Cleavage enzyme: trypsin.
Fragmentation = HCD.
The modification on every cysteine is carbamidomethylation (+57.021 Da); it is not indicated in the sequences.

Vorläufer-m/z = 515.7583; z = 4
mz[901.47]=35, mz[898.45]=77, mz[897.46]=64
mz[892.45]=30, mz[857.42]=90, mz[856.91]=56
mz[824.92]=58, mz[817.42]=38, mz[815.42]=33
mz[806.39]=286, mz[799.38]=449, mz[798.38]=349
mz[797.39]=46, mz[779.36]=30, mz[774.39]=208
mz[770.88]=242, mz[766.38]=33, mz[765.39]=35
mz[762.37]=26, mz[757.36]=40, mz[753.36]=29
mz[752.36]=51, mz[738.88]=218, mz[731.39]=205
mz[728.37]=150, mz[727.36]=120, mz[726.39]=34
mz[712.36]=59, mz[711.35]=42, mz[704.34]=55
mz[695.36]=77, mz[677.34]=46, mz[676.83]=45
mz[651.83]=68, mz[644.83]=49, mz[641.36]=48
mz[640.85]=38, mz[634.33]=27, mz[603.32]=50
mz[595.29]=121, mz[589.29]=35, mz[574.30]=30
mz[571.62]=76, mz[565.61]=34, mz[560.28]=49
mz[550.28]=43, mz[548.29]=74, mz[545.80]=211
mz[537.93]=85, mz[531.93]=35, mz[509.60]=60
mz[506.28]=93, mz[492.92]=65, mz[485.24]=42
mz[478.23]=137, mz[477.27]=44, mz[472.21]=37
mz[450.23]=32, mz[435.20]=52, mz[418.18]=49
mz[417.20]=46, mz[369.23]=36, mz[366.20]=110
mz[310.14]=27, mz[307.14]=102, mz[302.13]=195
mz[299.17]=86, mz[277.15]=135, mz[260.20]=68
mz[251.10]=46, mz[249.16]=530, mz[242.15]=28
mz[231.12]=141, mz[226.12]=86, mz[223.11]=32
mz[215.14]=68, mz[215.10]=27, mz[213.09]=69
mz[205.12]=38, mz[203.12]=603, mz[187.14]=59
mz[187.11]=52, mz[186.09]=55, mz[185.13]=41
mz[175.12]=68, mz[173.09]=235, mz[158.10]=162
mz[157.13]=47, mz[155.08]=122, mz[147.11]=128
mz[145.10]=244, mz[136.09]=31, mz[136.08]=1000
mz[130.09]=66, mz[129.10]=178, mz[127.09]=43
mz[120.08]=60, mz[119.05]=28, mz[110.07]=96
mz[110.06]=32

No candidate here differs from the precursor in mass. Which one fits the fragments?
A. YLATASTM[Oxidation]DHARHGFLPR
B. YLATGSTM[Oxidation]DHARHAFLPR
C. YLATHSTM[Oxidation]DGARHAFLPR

Best fit: A
Series b and y, matched ions: 14 for A, 8 for B and 9 for C.

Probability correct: 99%
Peak annotations: y1 +R at 175.12, y8²⁺ at 477.27, y9²⁺ +H at 545.80, y10²⁺ +D at 603.32, y11²⁺ +M[Oxidation] at 676.83, y12²⁺ +T at 727.36, y12³⁺ at 485.24, y13²⁺ +S at 770.88, y14²⁺ +A at 806.39, y14³⁺ at 537.93, y15²⁺ +T at 856.91, y15³⁺ at 571.62, y16³⁺ +A at 595.29, b2 +YL at 277.15, y11-CH4SO²⁺ at 644.83, y12-CH4SO²⁺ at 695.36, y13-CH4SO²⁺ at 738.88, y13-NH3²⁺ at 762.37, y14-CH4SO²⁺ at 774.39, y14-H2O²⁺ at 797.39, y15-CH4SO²⁺ at 824.92, b6-H2O at 589.29, a2 at 249.16, H immonium at 110.07, F immonium at 120.08, Y immonium at 136.08, y11²⁺ isotope at 677.34, y15²⁺ isotope at 857.42